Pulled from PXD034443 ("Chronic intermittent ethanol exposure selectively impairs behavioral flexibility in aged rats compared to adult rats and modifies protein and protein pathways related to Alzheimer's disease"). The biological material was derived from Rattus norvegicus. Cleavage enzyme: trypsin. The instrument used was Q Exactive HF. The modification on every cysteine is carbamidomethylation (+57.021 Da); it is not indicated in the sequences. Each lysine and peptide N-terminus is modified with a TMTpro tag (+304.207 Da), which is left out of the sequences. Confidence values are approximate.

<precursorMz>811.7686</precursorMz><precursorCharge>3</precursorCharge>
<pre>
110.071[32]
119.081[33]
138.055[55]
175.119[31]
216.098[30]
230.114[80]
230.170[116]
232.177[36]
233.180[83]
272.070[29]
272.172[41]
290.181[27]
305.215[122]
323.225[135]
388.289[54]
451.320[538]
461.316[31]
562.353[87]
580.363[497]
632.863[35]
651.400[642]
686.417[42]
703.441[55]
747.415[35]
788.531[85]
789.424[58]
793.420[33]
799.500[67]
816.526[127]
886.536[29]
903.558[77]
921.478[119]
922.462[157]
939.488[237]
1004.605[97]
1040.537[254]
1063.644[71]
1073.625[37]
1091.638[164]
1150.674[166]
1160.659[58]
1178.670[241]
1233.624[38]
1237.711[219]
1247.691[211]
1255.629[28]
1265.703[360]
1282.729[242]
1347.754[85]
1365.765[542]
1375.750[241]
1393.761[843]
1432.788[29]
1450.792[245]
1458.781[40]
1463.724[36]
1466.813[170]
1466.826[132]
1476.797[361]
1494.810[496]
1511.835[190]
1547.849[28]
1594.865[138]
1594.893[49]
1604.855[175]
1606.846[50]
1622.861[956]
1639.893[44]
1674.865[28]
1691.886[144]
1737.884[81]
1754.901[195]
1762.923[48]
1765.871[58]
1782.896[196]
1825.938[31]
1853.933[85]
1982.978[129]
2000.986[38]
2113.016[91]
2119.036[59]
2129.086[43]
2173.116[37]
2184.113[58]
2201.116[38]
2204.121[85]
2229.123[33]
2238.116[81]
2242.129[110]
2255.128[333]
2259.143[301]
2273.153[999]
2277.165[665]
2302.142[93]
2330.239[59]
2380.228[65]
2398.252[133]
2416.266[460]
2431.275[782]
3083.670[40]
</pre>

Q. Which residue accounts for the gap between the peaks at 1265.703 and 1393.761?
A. Gap 128.058: glutamine (Q), residue mass 128.059.

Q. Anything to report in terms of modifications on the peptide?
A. None to report.

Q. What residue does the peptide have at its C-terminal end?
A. That is lysine (K).

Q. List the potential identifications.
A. RELLSTSSSQTQCAEK
Chance of being right: 0.98

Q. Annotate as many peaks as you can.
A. 451.320 (y1 +K), 580.363 (y2 +E), 651.400 (y3 +A), 939.488 (y5 +QC), 1040.537 (y6 +T), 1255.629 (y8 +SQ), 461.316 (b1 +R), 703.441 (b3 +EL), 816.526 (b4 +L), 903.558 (b5 +S), 1004.605 (b6 +T), 1091.638 (b7 +S), 1178.670 (b8 +S), 1265.703 (b9 +S), 1393.761 (b10 +Q), 1494.810 (b11 +T), 1622.861 (b12 +Q), 1782.896 (b13 +C), 1853.933 (b14 +A), 1982.978 (b15 +E), 562.353 (y2-H2O), 793.420 (y4-H2O), 921.478 (y5-H2O), 1825.938 (y14-H2O), 686.417 (b3-NH3), 799.500 (b4-NH3), 886.536 (b5-NH3), 1073.625 (b7-H2O), 1160.659 (b8-H2O), 1247.691 (b9-H2O), 1375.750 (b10-H2O), 1476.797 (b11-H2O), 1604.855 (b12-H2O), 1765.871 (b13-NH3), 788.531 (a4), 1063.644 (a7), 1150.674 (a8), 1237.711 (a9), 1365.765 (a10), 1466.813 (a11), 1594.865 (a12), 1754.901 (a13), 216.098 (internal SQ), 230.114 (internal QT), 305.215 (cleaved tag)

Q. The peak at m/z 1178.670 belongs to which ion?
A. mz=1178.670; ion=b8; description=the first 8 residues (RELLSTSS), charge 1+

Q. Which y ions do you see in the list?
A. y1, y2, y3, y5, y6 and y8.